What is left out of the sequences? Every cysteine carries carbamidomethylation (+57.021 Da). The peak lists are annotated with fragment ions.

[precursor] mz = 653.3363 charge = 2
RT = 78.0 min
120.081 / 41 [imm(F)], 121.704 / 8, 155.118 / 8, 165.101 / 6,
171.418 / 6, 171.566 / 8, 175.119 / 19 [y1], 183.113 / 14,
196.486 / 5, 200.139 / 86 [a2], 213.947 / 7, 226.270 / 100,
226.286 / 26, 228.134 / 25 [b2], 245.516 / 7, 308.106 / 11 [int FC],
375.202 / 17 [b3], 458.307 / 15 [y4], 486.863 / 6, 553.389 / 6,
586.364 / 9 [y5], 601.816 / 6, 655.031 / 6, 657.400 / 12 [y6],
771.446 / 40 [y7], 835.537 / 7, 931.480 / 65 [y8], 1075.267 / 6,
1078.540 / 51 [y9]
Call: NLFCNAQALVR [high]
PTMs: only the fixed ones; Calculated monoisotopic mass: 1304.6659 Da; Precursor mass error: -6.0 ppm; Bonds covered: 7 of 10; Residues whose order the peaks leave open: N1-L2, A8-V10

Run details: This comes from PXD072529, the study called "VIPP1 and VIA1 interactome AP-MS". Organisms in this study: Synechocystis sp. PCC 6803 and Chlamydomonas reinhardtii. The sample was digested using trypsin. These are HCD spectra.